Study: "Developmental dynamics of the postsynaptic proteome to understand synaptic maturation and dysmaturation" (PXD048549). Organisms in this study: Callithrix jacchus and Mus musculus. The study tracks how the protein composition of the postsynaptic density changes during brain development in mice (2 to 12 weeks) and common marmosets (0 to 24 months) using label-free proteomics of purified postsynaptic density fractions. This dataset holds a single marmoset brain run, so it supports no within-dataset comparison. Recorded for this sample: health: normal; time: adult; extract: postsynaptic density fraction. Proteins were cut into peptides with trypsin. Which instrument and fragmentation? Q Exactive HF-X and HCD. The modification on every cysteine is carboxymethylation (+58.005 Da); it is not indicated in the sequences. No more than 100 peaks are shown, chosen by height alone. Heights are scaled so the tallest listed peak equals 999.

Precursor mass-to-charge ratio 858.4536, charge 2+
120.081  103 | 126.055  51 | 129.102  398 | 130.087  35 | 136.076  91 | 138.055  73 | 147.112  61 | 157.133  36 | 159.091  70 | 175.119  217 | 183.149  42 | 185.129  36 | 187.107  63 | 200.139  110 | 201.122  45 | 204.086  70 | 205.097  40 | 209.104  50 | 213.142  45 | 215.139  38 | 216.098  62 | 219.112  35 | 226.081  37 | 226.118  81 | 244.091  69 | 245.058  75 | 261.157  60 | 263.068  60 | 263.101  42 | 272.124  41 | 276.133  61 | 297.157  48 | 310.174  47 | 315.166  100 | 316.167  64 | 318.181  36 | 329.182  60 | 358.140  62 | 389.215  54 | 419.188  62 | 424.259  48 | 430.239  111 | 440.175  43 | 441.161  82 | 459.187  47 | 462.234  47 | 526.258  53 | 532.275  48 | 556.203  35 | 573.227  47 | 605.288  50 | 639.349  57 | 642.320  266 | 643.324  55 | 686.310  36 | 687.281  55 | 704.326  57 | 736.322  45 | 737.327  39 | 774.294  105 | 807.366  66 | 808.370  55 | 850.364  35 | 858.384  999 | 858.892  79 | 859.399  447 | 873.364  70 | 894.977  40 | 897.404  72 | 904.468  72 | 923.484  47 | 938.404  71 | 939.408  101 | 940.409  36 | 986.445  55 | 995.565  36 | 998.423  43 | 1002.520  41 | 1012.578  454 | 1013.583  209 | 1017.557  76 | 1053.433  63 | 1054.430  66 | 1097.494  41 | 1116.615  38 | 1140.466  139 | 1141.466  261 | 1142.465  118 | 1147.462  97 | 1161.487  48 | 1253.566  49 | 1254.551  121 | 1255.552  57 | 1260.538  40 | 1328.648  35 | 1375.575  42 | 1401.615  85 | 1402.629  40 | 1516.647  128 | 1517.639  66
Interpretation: CTLTNIPQTQALLNK (prob. 90%)
Modified residues: only the fixed ones
Molecular formula: C73H126N20O25S
Error: +0.2 ppm
Cleavages seen: 4 of 14
Protein: SEC24 homolog B, COPII coat complex component (SEC24B, F7I9V4)
Residues: 569-583
Species: Callithrix jacchus
Observed mass: 1714.893 Da
Order not fixed by the main ion series: C1-T2, L3-I6, P7-L13
Explained peaks:
y9: 1012.578
y1-H2O: 129.102
y9 13C: 1013.583
b2-H2O: 245.058
b3-H2O: 358.140
y1: 147.112
b2: 263.068
y2: 261.157
b6: 704.326
b5-H2O: 573.227
b4-H2O: 459.187
b6-H2O: 686.310
y1-NH3: 130.087